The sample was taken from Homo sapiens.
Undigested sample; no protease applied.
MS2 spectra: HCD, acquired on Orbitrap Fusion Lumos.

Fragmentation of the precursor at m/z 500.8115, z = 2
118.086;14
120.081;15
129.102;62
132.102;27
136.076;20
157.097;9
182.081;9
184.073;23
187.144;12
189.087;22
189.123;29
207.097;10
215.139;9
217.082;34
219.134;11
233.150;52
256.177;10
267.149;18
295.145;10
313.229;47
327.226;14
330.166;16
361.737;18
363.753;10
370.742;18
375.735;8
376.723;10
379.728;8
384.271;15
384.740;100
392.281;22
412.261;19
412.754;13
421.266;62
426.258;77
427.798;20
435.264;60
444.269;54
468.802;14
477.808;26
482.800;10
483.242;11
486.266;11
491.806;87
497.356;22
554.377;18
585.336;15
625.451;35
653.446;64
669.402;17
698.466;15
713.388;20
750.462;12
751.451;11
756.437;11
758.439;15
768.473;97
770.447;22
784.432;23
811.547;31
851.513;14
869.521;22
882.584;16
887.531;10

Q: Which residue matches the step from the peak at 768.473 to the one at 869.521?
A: That is a gap of 101.048, so it matches threonine (T) (residue mass 101.048).

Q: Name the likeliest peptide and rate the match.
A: RVKLGVDTI, 99%

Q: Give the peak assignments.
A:
384.740 → b7++
768.473 → b7+
491.806 → precursor-H2O++
426.258 → b8-H2O++
653.446 → b6+
129.102 → internal GV-CO
435.264 → b8++
233.150 → y2+
625.451 → a6+
217.082 → internal DT
132.102 → y1+
497.356 → b4+
869.521 → b8+
189.087 → internal DT-CO
554.377 → b5+
330.166 → y3-H2O+
384.271 → b3+
327.226 → b6++
851.513 → b8-H2O+
750.462 → b7-H2O+
751.451 → b7-NH3+
256.177 → b2+
215.139 → y2-H2O+
157.097 → internal GV
375.735 → b7-H2O++

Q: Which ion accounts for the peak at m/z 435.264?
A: m/z: 435.264 | Ion: b8++ | Description: the first 8 residues (RVKLGVDT), charge 2+

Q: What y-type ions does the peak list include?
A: y1 and y2.

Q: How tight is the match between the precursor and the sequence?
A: Theory gives m/z 500.8111; the error is then +0.8 ppm.